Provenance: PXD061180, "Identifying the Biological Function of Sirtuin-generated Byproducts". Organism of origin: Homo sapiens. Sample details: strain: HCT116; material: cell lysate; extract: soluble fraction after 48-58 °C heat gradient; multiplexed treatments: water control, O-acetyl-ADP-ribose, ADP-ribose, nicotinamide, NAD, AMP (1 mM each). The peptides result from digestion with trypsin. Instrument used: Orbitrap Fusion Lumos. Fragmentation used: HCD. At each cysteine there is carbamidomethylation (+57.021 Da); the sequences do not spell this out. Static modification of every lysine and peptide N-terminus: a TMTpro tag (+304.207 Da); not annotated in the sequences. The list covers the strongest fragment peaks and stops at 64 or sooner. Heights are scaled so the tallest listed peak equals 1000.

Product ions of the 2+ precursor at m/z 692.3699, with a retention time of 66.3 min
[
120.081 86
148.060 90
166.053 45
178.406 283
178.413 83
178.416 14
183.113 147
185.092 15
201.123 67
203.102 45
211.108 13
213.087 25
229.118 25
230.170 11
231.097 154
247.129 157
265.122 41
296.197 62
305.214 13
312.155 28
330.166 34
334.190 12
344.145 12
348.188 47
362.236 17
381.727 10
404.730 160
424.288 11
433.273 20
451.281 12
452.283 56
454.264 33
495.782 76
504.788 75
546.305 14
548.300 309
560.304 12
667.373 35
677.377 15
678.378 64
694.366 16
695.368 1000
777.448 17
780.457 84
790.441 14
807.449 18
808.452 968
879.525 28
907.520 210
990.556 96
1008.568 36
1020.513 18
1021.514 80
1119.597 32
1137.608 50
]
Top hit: GADFLVTEVE
Probability correct: 99%
Modified residues: only the fixed ones
Cleavages seen: 9 of 9
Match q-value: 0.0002
Protein: Pyruvate kinase PKM (PKM, P14618)
Protein's organism: Homo sapiens
Neutral mass: 1382.725 Da
Peaks accounted for: y(1)+ at 148.06 | y(2)+ at 247.13 | b(1)+ at 362.24 | b(2)+ at 433.27 | b(3)+ at 548.30 | b(4)+ at 695.37 | b(5)+ at 808.45 | b(6)+ at 907.52 | b(7)+ at 1008.57 | b(8)+ at 1137.61 | y(2)-H2O+ at 229.12 | b(5)-H2O+ at 790.44 | b(7)-H2O+ at 990.56 | b(8)-H2O+ at 1119.60 | a(4)+ at 667.37 | a(5)+ at 780.46 | a(6)+ at 879.53 | VT-H2O internal at 183.11 | VT internal at 201.12 | TE-CO internal at 203.10 | TE-H2O internal at 213.09 | TE internal at 231.10 | VTE-H2O internal at 312.16 | VTE internal at 330.17 | immonium F at 120.08 | tag ion at 305.21